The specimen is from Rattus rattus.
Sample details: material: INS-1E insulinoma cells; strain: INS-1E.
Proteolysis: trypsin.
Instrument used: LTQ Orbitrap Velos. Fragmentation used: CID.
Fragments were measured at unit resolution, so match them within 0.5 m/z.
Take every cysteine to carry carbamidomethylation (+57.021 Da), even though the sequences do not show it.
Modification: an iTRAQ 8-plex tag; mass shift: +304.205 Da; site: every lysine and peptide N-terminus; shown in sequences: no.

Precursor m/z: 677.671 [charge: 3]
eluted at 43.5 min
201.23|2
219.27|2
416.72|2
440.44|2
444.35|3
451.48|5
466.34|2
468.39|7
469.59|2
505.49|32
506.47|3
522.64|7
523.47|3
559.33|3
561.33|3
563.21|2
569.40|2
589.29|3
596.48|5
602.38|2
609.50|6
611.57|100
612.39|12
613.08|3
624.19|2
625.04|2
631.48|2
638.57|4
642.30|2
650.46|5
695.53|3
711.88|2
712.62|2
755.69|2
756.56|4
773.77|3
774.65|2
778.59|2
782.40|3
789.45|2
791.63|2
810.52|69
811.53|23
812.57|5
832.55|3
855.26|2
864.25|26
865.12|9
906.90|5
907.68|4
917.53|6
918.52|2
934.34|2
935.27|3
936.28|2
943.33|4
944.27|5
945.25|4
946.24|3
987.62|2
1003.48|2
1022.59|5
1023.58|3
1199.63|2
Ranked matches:
1. YQVDPDACFSAK with a sodium ion in place of a proton (+21.982 Da); the site is not settled (confidence 0.90)
Protein match: Non-selective voltage-gated ion channel VDAC1 (Vdac1, Q9Z2L0)
Observed mass: 2029.991 Da
Peak identities:
201.23|2 "unassigned"
219.27|2 "unassigned"
416.72|2 "unassigned"
440.44|2 "a1"
444.35|3 "unassigned"
451.48|5 "y1"
466.34|2 "unassigned"
468.39|7 "b1"
469.59|2 "unassigned"
505.49|32 "y2-NH3"
506.47|3 "y2-NH3+i"
522.64|7 "unassigned"
523.47|3 "unassigned"
559.33|3 "unassigned"
561.33|3 "unassigned"
563.21|2 "unassigned"
569.40|2 "unassigned"
589.29|3 "unassigned"
596.48|5 "b2"
602.38|2 "unassigned"
609.50|6 "y3"
611.57|100 "y8^2"
612.39|12 "unassigned"
613.08|3 "unassigned"
624.19|2 "unassigned"
625.04|2 "unassigned"
631.48|2 "unassigned"
638.57|4 "b8^2"
642.30|2 "unassigned"
650.46|5 "unassigned"
695.53|3 "b3"
711.88|2 "unassigned"
712.62|2 "unassigned"
755.69|2 "unassigned"
756.56|4 "y4"
773.77|3 "unassigned"
774.65|2 "unassigned"
778.59|2 "unassigned"
782.40|3 "unassigned"
789.45|2 "unassigned"
791.63|2 "unassigned"
810.52|69 "b4"
811.53|23 "b4+i"
812.57|5 "unassigned"
832.55|3 "unassigned"
855.26|2 "unassigned"
864.25|26 "unassigned"
865.12|9 "unassigned"
906.90|5 "unassigned"
907.68|4 "unassigned"
917.53|6 "unassigned"
918.52|2 "unassigned"
934.34|2 "unassigned"
935.27|3 "unassigned"
936.28|2 "unassigned"
943.33|4 "unassigned"
944.27|5 "unassigned"
945.25|4 "unassigned"
946.24|3 "unassigned"
987.62|2 "y6"
1003.48|2 "unassigned"
1022.59|5 "unassigned"
1023.58|3 "unassigned"
1199.63|2 "unassigned"